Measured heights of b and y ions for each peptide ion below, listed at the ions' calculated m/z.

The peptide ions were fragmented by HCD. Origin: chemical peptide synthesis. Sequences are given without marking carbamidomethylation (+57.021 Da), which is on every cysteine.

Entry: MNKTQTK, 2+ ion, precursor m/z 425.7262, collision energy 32
```text
{147.113, 0.31} y1
{246.091, 0.18} b2
{248.160, 0.34} y2
{303.184, 0.08} y5 2+
{360.206, 0.45} y6 2+
{374.186, 0.04} b3
{376.219, 0.19} y3
{475.233, 0.08} b4
{477.267, 1.00} y4
{603.292, 0.03} b5
{605.362, 0.81} y5
{719.405, 0.93} y6
```

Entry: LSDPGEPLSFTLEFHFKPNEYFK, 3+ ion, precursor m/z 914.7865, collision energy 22
```text
{147.113, 0.06} y1
{201.123, 0.05} b2
{316.150, 0.13} b3
{599.267, 0.39} b6
{809.404, 0.05} b8
{909.441, 0.28} b16 2+
{923.962, 0.06} y14 2+
{967.478, 0.09} y15 2+
{1043.504, 0.05} b10
{1072.546, 1.00} y8
{1165.578, 0.06} y19 2+
{1214.105, 0.34} y20 2+
{1271.618, 0.14} y21 2+
```

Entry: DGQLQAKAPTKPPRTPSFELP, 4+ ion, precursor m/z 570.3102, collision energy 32
```text
{116.071, 1.00} y1
{173.056, 0.04} b2
{229.155, 0.06} y2
{301.114, 0.15} b3
{371.198, 0.01} b7 2+
{414.198, 0.06} b4
{505.266, 0.01} y4
{513.284, 0.05} y14 3+
{569.814, 0.20} b11 2+
{570.806, 0.21} y10 2+
{591.992, 0.03} b17 3+
{613.294, 0.04} b6
{618.341, 0.02} b12 2+
{622.348, 0.06} y17 3+
{641.015, 0.06} b18 3+
{684.029, 0.34} b19 3+
{721.723, 0.03} b20 3+
{721.736, 0.03} y20 3+
{741.389, 0.03} b7
{812.426, 0.09} b8
{887.484, 0.03} b17 2+
{933.018, 0.02} y17 2+
{961.018, 0.04} b18 2+
{1010.527, 0.03} b10
{1025.539, 0.27} b19 2+
{1138.621, 0.02} b11
```